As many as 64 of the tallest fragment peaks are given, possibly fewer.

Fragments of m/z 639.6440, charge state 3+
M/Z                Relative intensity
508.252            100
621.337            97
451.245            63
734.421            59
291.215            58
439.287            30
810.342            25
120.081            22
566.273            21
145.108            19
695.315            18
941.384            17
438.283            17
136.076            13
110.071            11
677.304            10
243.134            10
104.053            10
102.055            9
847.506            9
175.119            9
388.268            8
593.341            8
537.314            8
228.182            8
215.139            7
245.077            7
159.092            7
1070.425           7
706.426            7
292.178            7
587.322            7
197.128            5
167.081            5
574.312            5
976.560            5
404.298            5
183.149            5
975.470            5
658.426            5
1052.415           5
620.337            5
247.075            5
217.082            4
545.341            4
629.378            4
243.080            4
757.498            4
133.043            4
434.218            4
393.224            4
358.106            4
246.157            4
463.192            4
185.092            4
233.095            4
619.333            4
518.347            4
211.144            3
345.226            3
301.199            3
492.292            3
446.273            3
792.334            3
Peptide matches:
1) (itraq4)-FTDLLLEMDEN(deam)C(cam)K(itraq4) (secure, 99%)
Chemical formula: C77[13C]6H133N17[15N]2O28S2
Calculated monoisotopic mass: 1915.9151 Da
Mass error: -2.6 ppm
Matched intensity: 74%
From protein: CUB and zona pellucida-like domain-containing protein 1 (Cuzd1, P70412)
Species: Mus musculus
Measured neutral mass: 1915.910 Da
Stretches of unproven order: none
Annotation:
mz,ion
508.25,b3+
621.34,b4+
451.25,y2+
734.42,b5+
291.22,y1+
810.34,y5+
120.08,Imm-F
566.27,y3+
145.11,cleaved tag
695.32,y4+
941.38,y6+
677.30,y4-H2O+
243.13,int. LE
104.05,Imm-M
102.06,Imm-E
847.51,b6+
593.34,a4+
215.14,int. LE-CO
245.08,int. DE
1070.43,y7+
706.43,a5+
292.18,b1+
1052.42,y7-H2O+
247.08,int. MD
217.08,int. TD
133.04,Imm-C(cam)
434.22,y2-NH3+
393.22,b2+
792.33,y5-H2O+

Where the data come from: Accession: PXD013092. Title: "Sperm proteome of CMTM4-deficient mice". Sample origin: Mus musculus. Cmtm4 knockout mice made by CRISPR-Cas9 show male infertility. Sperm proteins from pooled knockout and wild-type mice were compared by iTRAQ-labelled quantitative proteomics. The sample: material: sperm; itraq mix: Cmtm4 knockout and wild type. The protease used was trypsin. Measured on Q Exactive.